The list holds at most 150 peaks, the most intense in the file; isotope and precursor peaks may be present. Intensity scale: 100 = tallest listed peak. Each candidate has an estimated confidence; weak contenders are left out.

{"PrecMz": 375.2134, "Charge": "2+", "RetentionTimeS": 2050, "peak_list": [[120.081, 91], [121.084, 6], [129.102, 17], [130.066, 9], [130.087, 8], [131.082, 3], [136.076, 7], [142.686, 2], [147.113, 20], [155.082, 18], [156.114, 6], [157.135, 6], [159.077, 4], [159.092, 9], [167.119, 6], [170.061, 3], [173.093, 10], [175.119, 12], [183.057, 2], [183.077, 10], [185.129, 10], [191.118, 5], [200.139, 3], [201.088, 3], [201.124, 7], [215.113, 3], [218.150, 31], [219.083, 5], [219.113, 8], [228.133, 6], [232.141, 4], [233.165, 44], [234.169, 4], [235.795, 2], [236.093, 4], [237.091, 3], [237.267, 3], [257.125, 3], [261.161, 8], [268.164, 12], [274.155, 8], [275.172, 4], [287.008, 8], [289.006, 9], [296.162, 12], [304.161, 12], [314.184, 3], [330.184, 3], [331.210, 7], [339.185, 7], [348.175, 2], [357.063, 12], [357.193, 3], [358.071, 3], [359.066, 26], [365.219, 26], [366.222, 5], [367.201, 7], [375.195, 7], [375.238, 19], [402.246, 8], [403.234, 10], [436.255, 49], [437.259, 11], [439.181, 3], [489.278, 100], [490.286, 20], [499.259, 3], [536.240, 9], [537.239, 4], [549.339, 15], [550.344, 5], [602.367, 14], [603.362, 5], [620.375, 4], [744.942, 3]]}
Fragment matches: 120.081 is imm F, 436.255 is y(4), 218.150 is y(2), 365.219 is y(3), 147.113 is y(1), 129.102 is y(1)-H2O, 549.339 is y(5), 296.162 is b(3)-H2O, 437.259 is y(4) iso1, 403.234 is int(AIAF), 183.077 is b(2)-H2O, 173.093 is a(2), 130.087 is y(1)-NH3, 201.124 is y(2)-NH3, 367.201 is b(4)-H2O, 121.084 is imm F iso1, 550.344 is y(5) iso1, 366.222 is y(3) iso1, 620.375 is y(6), 275.172 is y(5)^2, 201.088 is b(2), 200.139 is y(2)-H2O
Shortlist: {"EAIAFAK": "99%"}
Molecular formula: C35H56N8O10
Calculated monoisotopic mass: 748.4119 Da
Error: +0.4 ppm
Intensity explained: 41%
Bonds covered: 6 of 6
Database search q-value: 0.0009
Observed mass: 748.412 Da
Residues whose order the peaks leave open: none

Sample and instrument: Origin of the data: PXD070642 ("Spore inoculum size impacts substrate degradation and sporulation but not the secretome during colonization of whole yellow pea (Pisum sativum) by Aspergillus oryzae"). Species in the dataset: Lathyrus oleraceus and Aspergillus oryzae RIB40. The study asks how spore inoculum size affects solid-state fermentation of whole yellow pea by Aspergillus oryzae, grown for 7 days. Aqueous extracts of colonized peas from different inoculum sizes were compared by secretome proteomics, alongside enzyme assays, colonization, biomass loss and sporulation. Sample details: material: aqueous extract of colonized pea; time: 7 days; medium: whole yellow pea (solid-state fermentation). Digested with trypsin. These spectra were measured on Orbitrap Exploris 480.